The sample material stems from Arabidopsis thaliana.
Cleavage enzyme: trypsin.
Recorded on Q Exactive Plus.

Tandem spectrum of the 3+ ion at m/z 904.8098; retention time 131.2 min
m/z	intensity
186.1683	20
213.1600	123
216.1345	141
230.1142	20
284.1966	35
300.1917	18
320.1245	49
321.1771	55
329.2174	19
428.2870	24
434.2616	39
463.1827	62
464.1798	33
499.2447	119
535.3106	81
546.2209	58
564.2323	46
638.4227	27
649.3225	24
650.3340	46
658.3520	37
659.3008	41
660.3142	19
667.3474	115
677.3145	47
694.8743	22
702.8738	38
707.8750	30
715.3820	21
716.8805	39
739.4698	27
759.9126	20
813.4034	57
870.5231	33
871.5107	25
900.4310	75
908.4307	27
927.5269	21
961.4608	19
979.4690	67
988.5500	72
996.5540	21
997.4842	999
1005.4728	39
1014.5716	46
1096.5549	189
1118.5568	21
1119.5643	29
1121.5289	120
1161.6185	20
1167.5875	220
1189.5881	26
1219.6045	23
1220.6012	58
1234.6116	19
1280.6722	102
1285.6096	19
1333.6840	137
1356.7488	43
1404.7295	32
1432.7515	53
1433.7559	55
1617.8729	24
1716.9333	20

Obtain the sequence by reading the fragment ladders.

The precursor at m/z 904.8098, charge 3+, has a neutral mass of 2711.408 Da.

y ions, from the C-terminus, starting at water plus a proton (19.018):
y? 321.1771: +302.1593 = an open gap
y? 434.2616: +113.0845 = L/I
y? 535.3106: +101.0490 = T
y? 650.3340: +115.0234 = D
y? 813.4034: +163.0694 = Y
y? 900.4310: +87.0276 = S
y? 997.4842: +97.0532 = P
y? 1096.5549: +99.0707 = V
y? 1167.5875: +71.0326 = A
y? 1280.6722: +113.0847 = L/I
Interval from the last y ion to the full peptide (MH+): 1431.74 = an open gap

b ions: N-terminus first, starting mass one proton (1.007):
b2 213.1600: +212.1527 = a gap (could be L/I + V, in either order)
b3 300.1917: +87.0317 = S
b4 428.2870: +128.0953 = K
b6 638.4227: +210.1357 = a gap (could be L/I + P, in either order)
b7 739.4698: +101.0471 = T
b8 870.5231: +131.0533 = M
b9 927.5269: +57.0038 = G
b10 1014.5716: +87.0447 = S
b? 1333.6840: +319.1124 = an open gap
b? 1432.7515: +99.0675 = V

These steps get as far as [212.1527 Da]SK[210.1357 Da]TMGS[319.1124 Da]VLAVPSYDTL[302.1593 Da], leaving the gaps open. Each L may be isoleucine.

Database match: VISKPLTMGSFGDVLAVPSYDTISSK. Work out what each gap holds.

The gap of 212.1527 is VI, calculated 212.152.
The gap of 210.1357 is PL, calculated 210.137.
The gap of 319.1124 is FGD, calculated 319.117.
The gap of 302.1593 is SSK, calculated 302.159.
Total: 2711.409 Da calculated, 2711.408 Da from the precursor.

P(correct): 99%
Peak labels: 213.1600 b2, 216.1345 y2-H2O, 284.1966 int. VLA, 300.1917 b3, 320.1245 int. FGD, 321.1771 y3, 329.2174 int. ISK, 428.2870 b4, 434.2616 y4, 463.1827 int. PSYD, 499.2447 y9++, 535.3106 y5, 564.2323 int. PSYDT, 638.4227 b6, 650.3340 y6, 667.3474 b13++, 677.3145 int. PSYDTI, 707.8750 b14-H2O++, 716.8805 b14++, 739.4698 b7, 813.4034 y7, 870.5231 b8, 900.4310 y8, 927.5269 b9, 979.4690 y9-H2O, 996.5540 b10-H2O, 997.4842 y9, 1014.5716 b10, 1096.5549 y10, 1167.5875 y11, 1280.6722 y12, 1333.6840 b13, 1432.7515 b14, 1433.7559 b14 isotope